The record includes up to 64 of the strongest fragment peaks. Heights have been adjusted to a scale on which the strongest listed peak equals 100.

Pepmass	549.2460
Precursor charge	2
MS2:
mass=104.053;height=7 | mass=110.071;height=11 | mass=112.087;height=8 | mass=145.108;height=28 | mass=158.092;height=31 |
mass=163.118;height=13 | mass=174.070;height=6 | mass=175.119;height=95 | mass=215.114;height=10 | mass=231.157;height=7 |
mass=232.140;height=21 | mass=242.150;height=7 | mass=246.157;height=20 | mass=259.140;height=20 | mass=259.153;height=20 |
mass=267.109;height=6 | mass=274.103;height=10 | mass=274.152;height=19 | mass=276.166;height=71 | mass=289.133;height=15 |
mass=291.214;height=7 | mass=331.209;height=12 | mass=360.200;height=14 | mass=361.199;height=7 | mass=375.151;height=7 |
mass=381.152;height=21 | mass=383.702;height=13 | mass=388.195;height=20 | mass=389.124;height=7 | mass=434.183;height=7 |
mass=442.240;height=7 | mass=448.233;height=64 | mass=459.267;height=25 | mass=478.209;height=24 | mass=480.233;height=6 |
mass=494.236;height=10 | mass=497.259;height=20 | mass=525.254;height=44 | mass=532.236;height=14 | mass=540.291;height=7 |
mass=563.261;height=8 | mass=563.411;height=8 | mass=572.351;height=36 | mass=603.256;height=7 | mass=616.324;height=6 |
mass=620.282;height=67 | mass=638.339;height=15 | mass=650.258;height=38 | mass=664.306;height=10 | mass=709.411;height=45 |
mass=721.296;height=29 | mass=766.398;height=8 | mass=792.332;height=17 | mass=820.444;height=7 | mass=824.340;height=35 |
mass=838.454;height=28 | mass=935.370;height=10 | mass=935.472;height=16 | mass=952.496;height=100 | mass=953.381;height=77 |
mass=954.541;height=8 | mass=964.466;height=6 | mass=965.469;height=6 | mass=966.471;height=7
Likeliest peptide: (itraq4)-EC(cam)TDAAMR [99%]
Modifications: an iTRAQ 4-plex tag on the N-terminus and carbamidomethylation on C2
Molecular formula: C39[13C]3H72N13[15N]O16S2
Calculated monoisotopic mass: 1096.4763 Da
Error: +1.0 ppm
Share of listed intensity explained: 32%
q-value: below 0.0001
Organism: Mus musculus
Measured neutral mass: 1096.477 Da
What each peak is: imm(M) at 104.053; imm(R-NH3) at 112.087; tag ion at 145.108; y1-NH3 at 158.092; y1 at 175.119; a1 at 246.157; b1 at 274.152; y2-NH3 at 289.133; b2 at 434.183; y4 at 448.233; y5 at 563.261; b4 at 650.258; y6 at 664.306; b5 at 721.296; b6 at 792.332; y7 at 824.340

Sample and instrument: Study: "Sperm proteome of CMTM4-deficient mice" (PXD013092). The sample was sourced from Mus musculus. Sample conditions: material: sperm; itraq mix: Cmtm4 knockout and wild type. Digest: trypsin. The mass spectrometer was Q Exactive.